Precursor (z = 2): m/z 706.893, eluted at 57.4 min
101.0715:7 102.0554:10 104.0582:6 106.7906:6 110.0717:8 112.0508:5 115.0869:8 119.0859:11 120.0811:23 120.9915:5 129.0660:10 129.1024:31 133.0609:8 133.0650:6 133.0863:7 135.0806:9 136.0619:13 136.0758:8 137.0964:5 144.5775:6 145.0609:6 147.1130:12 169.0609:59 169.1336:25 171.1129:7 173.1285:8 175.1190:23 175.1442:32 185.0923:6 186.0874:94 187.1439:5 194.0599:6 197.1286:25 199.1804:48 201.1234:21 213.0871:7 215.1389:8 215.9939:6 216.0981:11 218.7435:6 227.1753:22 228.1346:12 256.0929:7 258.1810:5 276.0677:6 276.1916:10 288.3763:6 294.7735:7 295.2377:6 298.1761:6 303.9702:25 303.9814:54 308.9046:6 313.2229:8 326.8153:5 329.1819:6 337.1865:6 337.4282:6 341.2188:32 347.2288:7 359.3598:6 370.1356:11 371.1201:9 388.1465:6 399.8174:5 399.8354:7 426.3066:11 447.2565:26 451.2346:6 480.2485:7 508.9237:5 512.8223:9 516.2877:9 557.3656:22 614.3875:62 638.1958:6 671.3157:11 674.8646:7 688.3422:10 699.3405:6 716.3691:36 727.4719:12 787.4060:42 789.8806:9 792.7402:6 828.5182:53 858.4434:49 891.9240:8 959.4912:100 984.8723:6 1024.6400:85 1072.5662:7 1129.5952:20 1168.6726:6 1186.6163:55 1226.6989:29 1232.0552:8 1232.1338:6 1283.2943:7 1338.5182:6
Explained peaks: 175.1190: y1, 516.2877: y4, 716.3691: y6, 787.4060: y7, 858.4434: y8, 959.4912: y9, 480.2485: y9^2+, 1072.5662: y10, 1129.5952: y11, 1186.6163: y12, 227.1753: b2, 341.2188: b4, 699.3405: y6-NH3, 199.1804: a2, 313.2229: a4, 228.1346: internal LGG, 329.1819: internal GGIT, 102.0554: E immonium
Best candidate: LLGGITAAAELNNR (highly likely, 90%)
Mods: none
Elemental formula: C60H105N19O20
Theoretical neutral mass: 1411.7783 Da
Cleavages seen: 9 of 13

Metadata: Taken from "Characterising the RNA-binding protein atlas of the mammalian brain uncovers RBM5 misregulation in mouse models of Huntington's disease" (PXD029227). Sample source (organism): Mus musculus. Sample conditions: material: brain hemisphere dissociated cells; genotype: wild type (R6/2 littermate); treatment: not cross-linked; extract: oligo(dT) pull-down of RNA-bound peptides; method: Q Exactive HF, C18 nanoLC, DDA. The peptides come from proteins digested with trypsin. Fragmented using HCD.